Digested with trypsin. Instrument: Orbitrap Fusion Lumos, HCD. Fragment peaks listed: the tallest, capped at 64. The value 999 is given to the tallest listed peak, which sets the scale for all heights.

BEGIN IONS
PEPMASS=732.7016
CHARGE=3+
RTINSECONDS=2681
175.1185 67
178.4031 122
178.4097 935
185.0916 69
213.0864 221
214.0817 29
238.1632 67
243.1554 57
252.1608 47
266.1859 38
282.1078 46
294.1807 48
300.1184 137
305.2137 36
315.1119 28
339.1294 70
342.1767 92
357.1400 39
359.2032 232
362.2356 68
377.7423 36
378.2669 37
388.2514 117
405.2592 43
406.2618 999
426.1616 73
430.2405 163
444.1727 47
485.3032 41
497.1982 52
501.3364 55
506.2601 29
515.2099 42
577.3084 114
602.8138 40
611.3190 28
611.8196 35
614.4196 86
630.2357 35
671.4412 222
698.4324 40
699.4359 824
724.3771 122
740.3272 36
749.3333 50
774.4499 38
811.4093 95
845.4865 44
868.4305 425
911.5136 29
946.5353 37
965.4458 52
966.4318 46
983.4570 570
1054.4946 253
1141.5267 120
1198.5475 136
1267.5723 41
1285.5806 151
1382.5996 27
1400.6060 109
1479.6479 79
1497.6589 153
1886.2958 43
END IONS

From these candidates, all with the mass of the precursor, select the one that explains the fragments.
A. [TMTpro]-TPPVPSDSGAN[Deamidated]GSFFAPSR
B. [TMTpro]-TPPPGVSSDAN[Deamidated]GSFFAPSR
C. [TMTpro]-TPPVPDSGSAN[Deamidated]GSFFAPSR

It is C, [TMTpro]-TPPVPDSGSAN[Deamidated]GSFFAPSR. Per candidate, the matched b and y ions number 15 for A, 10 for B and 18 for C.

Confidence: very strong
Annotation: 406.2618 b1+, 699.4359 b4+, 983.4570 y9+, 868.4305 y8+, 1054.4946 y10+, 359.2032 y3+, 671.4412 a4+, 213.0864 internal PD, 430.2405 y4+, 1497.6589 y15+, 1285.5806 y13+, 300.1184 internal PDS, 1198.5475 y12+, 724.3771 y6+, 1141.5267 y11+, 577.3084 y5+, 1400.6060 y14+, 811.4093 y7+, 342.1767 y3-NH3+, 1479.6479 y15-H2O+, 185.0916 internal PS, 175.1185 y1+, 965.4458 y9-H2O+, 749.3333 y15++, 294.1807 internal PPV, 444.1727 internal PDSGS, 282.1078 internal PDS-H2O, 966.4318 y9-NH3+, 515.2099 internal PDSGSA, 1267.5723 y13-H2O+, 485.3032 b2-H2O+, 357.1400 internal PDSG, 378.2669 a1+, 740.3272 y15-H2O++, 305.2137 intact tag, 911.5136 b6+, 506.2601 internal PPVPD, 1382.5996 y14-H2O+